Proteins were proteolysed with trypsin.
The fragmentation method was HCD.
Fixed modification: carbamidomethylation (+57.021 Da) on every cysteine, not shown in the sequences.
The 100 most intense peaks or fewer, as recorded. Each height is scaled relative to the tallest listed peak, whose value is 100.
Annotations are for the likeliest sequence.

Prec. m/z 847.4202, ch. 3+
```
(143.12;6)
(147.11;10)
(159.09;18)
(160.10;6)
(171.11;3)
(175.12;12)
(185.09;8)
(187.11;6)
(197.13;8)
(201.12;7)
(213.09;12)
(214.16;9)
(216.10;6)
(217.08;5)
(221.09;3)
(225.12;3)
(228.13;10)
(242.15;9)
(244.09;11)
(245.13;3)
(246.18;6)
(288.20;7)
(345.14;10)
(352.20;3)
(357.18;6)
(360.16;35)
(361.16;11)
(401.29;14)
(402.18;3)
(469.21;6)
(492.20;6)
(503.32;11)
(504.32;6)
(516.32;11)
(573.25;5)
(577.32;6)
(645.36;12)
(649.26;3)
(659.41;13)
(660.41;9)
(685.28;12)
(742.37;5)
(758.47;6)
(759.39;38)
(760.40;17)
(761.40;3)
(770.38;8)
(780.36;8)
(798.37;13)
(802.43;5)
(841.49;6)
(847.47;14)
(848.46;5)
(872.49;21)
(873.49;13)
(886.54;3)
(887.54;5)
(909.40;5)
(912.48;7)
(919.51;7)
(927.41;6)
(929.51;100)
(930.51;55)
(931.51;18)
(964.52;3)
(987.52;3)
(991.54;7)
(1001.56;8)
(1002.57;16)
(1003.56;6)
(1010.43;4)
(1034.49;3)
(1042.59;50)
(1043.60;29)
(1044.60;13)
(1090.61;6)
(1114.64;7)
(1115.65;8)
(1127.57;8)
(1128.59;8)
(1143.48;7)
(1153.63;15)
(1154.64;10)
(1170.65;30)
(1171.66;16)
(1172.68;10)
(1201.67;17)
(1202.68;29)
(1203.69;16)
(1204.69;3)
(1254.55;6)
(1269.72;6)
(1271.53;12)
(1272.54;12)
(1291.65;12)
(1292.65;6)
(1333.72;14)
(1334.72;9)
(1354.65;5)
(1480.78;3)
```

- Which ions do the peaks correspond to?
  175.12 y_1, 288.20 y_2, 401.29 y_3, 516.32 y_4, 645.36 y_5, 759.39 y_6, 872.49 y_7, 929.51 y_8, 1042.59 y_9, 1170.65 y_10, 1269.72 y_11, 221.09 b_2, 469.21 b_4, 685.28 b_6, 798.37 b_7, 927.41 b_8, 1143.48 b_10, 1271.53 b_11, 742.37 y_6-17, 912.48 y_8-17, 1153.63 y_10-17, 577.32 y_10-17^2+, 780.36 b_7-18, 909.40 b_8-18, 1010.43 b_9-18, 770.38 a_7, 143.12 LG-28 internal, 171.11 LG internal, 214.16 QL-28 internal, 216.10 DQ-28 internal, 217.08 TD internal, 228.13 QV internal, 242.15 QL internal, 244.09 DQ internal, 345.14 TDQ internal, 357.18 LNE internal, 760.40 y_6 isotope, 761.40 y_6 2nd isotope, 873.49 y_7 isotope, 930.51 y_8 isotope, 931.51 y_8 2nd isotope, 1043.60 y_9 isotope, 1044.60 y_9 2nd isotope, 1154.64 y_10-17 isotope, 1171.66 y_10 isotope, 1272.54 b_11 isotope

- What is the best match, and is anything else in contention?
  1. YGFTTDIETDQVQLGLNEDIIR [99%]
Further peaks fit a co-eluting peptide: DPFMSIDQVGVGSLVK, 2+, precursor 846.44. Ions: 147.11 y_1, 213.09 b_2, 246.18 y_2, 360.16 b_3, 503.32 y_5, 659.41 y_7, 758.47 y_8, 886.54 y_9, 1001.56 y_10, 1201.67 y_12